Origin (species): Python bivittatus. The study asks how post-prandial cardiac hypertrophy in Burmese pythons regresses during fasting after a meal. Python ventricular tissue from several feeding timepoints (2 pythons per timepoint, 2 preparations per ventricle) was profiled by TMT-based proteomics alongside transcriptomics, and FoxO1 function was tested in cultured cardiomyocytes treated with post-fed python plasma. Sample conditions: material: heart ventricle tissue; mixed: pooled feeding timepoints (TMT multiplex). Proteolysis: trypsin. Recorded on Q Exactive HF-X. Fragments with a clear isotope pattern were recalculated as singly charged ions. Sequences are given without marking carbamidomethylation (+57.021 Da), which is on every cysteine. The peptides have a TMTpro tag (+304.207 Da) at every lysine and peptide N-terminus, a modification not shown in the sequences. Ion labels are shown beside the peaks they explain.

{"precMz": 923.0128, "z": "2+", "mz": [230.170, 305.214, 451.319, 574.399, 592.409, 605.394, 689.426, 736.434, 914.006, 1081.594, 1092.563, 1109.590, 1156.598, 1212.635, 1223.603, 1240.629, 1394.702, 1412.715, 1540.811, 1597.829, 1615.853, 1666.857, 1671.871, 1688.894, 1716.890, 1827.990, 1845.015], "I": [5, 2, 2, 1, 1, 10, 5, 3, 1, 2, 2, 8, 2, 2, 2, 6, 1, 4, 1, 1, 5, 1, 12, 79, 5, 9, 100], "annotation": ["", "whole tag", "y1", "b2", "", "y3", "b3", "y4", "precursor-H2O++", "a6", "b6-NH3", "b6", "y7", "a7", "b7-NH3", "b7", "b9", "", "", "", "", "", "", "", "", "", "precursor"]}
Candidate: LRDQYEMPGK
Posterior probability: 0.99
Other contenders: none close
Modified residues: only the fixed ones
Molecular formula: C69[13C]14H135N17[15N]4O23S
Theoretical neutral mass: 1844.0111 Da
Matched intensity: 55%
From protein: Titin (TTN, A0A9F5I8Y1)
Residues: 31300-31309
Protein's organism: Python bivittatus
Neutral mass: 1844.011 Da